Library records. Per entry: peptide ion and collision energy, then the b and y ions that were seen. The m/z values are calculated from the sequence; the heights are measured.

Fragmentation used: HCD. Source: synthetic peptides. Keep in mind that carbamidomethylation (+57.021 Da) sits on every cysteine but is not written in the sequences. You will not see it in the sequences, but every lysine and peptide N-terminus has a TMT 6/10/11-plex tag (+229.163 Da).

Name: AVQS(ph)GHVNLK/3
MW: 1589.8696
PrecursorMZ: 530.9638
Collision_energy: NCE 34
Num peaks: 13
301.2073 7 b1
302.2050 1 y3++
376.2757 96 y1
400.2757 10 b2
420.2687 7 y5++
445.2102 10 b6++
448.7794 3 y6++
489.3598 33 y2
528.3343 8 b3
551.7658 2 b8++
603.4027 100 y3
702.4711 40 y4
839.5300 1 y5

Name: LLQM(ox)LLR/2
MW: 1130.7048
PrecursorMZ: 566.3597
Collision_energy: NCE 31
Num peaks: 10
175.1190 100 y1
288.2030 14 y2
343.2543 36 b1
401.2871 7 y3
456.3383 21 b2
584.3969 29 b3
731.4323 29 b4
789.4651 21 y6
844.5164 36 b5
957.6005 21 b6

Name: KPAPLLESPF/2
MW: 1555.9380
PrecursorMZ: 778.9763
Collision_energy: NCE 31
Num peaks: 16
166.0863 2 y1
263.1390 75 y2
350.1711 17 y3
483.3311 33 b5++
539.8730 37 b6++
587.4281 39 b1
604.3943 91 b7++
647.9104 100 b8++
696.4368 3 b9++
755.5180 14 b3
802.4345 2 y7
965.6548 9 b5
970.5244 3 y9
1078.7389 9 b6
1207.7815 20 b7
1294.8135 25 b8

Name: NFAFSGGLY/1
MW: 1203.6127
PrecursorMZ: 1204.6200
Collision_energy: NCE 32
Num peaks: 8
344.2131 42 b1
491.2816 61 b2
562.3187 100 b3
709.3871 59 b4
796.4191 31 b5
853.4406 20 b6
910.4620 46 b7
1023.5461 23 b8

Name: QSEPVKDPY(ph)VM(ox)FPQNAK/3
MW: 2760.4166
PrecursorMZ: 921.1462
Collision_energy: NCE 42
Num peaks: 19
120.0811 4 immonium F
358.2288 36 b1
376.2757 52 y1
393.7372 4 y5++
445.2608 21 b2
447.3128 24 y2
561.3558 25 y3
564.3448 17 b6++
574.3034 51 b3
621.8583 100 b7++
671.3562 12 b4
689.4144 9 y4
770.4246 17 b5
786.4671 67 y5
791.8995 5 b9++
841.4338 5 b10++
933.5355 9 y6
1127.6825 2 b6
1242.7095 11 b7

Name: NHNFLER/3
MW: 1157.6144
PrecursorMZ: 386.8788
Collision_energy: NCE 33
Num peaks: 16
175.1190 54 y1
209.1264 1 y3++
241.1397 45 b2++
282.6606 2 y4++
298.1611 60 b3++
304.1616 55 y2
344.2131 100 b1
371.6953 9 b4++
408.2116 3 y6++
417.2456 61 y3
428.2374 2 b5++
481.2720 58 b2
564.3140 50 y4
595.3150 7 b3
678.3569 26 y5
742.3834 1 b4

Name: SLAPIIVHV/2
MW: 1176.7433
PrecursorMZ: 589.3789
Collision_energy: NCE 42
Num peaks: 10
255.1452 61 y2
317.2022 14 b1
354.2136 5 y3
430.2863 30 b2
431.2815 4 y8++
501.3234 100 b3
598.3762 16 b4
711.4603 74 b5
824.5443 27 b6
923.6127 5 b7